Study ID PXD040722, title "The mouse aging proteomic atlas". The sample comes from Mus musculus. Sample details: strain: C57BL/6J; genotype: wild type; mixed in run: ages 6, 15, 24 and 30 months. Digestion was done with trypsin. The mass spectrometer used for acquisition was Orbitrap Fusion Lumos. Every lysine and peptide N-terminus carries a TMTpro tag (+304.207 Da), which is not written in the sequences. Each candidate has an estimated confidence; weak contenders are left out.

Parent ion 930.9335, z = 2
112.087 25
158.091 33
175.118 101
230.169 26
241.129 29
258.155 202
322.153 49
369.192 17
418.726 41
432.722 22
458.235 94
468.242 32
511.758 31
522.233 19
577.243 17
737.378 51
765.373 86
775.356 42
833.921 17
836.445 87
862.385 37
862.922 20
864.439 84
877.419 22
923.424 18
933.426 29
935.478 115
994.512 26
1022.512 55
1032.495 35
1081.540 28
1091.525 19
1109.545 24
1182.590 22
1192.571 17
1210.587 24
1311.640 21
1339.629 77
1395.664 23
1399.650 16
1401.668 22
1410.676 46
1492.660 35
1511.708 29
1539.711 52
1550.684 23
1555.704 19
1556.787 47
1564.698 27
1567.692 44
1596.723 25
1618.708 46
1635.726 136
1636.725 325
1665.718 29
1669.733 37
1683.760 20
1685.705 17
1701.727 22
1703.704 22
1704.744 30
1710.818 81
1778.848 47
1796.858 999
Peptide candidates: {"Q[-17.0265]EGYVASSTEAEM[+15.9949]R": "70%"}
Neutral mass: 1859.852 Da
Peak identities:
y2-CH4SO+	258.16
b6+	935.48
y1+	175.12
y4-CH4SO+	458.24
a5+	836.45
b4+	765.37
b5+	864.44
b10+	1339.63
b7+	1022.51
b12+	1539.71
a4+	737.38
y2+	322.15
b11+	1410.68
y7-CH4SO+	775.36
y8-CH4SO+	862.39
b13-NH3+	1669.73
y10-CH4SO+	1032.50
y1-NH3+	158.09
y9-CH4SO+	933.43
a12+	1511.71
a8+	1081.54
a7+	994.51
R-NH3 immonium	112.09
b8+	1109.55
b9+	1210.59
a9+	1182.59
a10+	1311.64
b8-H2O+	1091.53
y4+	522.23
b9-H2O+	1192.57